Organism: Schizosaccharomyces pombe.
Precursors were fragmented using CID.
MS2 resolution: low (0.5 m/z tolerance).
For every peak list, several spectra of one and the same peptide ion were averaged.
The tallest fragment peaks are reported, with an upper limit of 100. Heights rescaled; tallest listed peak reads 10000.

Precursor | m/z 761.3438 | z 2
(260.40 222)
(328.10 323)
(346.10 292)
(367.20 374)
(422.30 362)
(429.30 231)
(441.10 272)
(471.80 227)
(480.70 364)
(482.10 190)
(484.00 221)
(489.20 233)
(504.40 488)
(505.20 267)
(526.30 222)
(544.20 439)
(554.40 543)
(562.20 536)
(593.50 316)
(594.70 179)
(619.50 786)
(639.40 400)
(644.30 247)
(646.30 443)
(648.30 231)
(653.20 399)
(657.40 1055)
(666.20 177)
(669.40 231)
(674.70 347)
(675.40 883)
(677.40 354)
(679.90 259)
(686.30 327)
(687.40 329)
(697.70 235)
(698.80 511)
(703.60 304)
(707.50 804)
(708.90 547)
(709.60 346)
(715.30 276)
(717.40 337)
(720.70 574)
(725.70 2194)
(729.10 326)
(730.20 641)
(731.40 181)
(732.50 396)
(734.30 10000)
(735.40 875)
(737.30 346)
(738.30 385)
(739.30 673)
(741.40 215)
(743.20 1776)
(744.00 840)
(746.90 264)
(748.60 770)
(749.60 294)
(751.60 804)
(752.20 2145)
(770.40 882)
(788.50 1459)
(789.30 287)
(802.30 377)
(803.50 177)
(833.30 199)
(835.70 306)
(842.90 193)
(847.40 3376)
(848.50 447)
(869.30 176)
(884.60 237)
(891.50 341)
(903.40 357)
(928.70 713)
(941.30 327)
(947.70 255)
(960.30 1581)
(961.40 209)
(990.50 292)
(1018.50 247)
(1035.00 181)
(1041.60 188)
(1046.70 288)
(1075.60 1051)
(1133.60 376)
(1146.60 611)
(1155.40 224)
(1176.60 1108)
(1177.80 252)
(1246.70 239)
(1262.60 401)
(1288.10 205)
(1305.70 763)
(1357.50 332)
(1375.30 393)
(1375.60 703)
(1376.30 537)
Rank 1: SEETDLIDDDEIK
Confidence in the match: near certain
Close rivals: none close
Modifications: none
Formula: C62H100N14O30
Bond coverage: 11 of 12
From protein: Putative ATP-dependent RNA helicase PB1A10.06c (SPAPB1A10.06c, Q9HDY4)
Residues: 930-942
Order not fixed by the main ion series: S1-E2
Fragment matches:
y2	260.40
b3-H2O	328.10
b3	346.10
b4-H2O	429.30
y4	504.40
b5-H2O	544.20
b5	562.20
y5	619.50
b6-H2O	657.40
b6	675.40
y6	734.30
y6+i	735.40
precursor-H2O²⁺	752.20
b7-H2O	770.40
b7	788.50
y7	847.40
y7+i	848.50
b8	903.40
y8	960.30
y8+i	961.40
b9	1018.50
y9	1075.60
b10	1133.60
y10	1176.60
b11	1262.60
y11	1305.70
b12	1375.60